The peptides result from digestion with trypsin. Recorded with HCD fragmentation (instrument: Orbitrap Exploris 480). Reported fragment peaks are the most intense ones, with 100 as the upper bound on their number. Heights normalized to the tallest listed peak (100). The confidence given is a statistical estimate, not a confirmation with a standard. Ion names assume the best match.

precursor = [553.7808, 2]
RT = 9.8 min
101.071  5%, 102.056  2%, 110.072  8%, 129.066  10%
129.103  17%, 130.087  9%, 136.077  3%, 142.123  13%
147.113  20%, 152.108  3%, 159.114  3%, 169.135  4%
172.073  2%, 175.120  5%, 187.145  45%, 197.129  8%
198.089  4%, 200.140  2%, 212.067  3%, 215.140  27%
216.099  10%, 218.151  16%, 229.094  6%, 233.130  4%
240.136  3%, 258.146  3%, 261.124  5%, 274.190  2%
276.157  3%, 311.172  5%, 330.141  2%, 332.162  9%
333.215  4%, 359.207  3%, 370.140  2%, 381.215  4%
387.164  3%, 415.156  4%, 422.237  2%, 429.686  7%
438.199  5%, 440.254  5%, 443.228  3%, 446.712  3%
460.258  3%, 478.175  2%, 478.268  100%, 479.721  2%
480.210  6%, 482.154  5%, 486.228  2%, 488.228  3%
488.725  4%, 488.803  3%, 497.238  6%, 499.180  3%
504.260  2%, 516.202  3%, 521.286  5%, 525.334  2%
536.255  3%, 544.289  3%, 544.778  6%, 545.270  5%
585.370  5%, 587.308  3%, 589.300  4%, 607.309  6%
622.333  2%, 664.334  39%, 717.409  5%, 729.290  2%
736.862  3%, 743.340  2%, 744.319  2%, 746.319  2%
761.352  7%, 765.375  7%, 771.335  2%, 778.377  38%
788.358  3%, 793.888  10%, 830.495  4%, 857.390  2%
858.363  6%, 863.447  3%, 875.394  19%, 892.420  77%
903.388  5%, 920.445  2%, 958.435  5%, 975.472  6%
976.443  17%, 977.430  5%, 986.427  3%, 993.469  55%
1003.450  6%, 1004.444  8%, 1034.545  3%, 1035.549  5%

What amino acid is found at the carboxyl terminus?
Lysine (K)

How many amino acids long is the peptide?
10 residues long.

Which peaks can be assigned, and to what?
102.056 -> E immonium | 129.103 -> y1-H2O | 130.087 -> y1-NH3 | 136.077 -> Y immonium | 147.113 -> y1 | 172.073 -> internal NG | 187.145 -> a2 | 197.129 -> b2-H2O | 198.089 -> internal TN-H2O | 200.140 -> y2-H2O | 215.140 -> b2 | 216.099 -> internal TN | 218.151 -> y2 | 229.094 -> internal NN | 233.130 -> internal PY-CO | 261.124 -> internal PY | 311.172 -> b3-H2O | 330.141 -> internal TNN | 332.162 -> internal PYA | 381.215 -> y3 | 387.164 -> internal TNNG | 415.156 -> internal NNGE | 438.199 -> y8-NH3^2+ | 443.228 -> b4 | 446.712 -> y8^2+ | 460.258 -> y4-H2O | 478.268 -> y4 | 488.228 -> y9-H2O^2+ | 488.725 -> y9-NH3^2+ | 497.238 -> y9^2+ | 544.778 -> precursor-H2O^2+ | 545.270 -> precursor-NH3^2+ | 589.300 -> y5-H2O | 607.309 -> y5 | 664.334 -> y6 | 761.352 -> y7-NH3 | 778.377 -> y7 | 875.394 -> y8-NH3 | 892.420 -> y8 | 976.443 -> y9-NH3 | 993.469 -> y9

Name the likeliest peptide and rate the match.
ITNNGEPYAK (confident)

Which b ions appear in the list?
b2 and b4.

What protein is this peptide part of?
Conserved hypothetical archaeal protein (MMP1223, Q6LXX3, Methanococcus maripaludis), residues 251 to 260.

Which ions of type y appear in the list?
y1, y2, y3, y4, y5, y6, y7, y8 and y9.

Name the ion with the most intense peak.
The peak at m/z 478.268 belongs to y4, i.e. the last 4 residues (PYAK), charge 1+.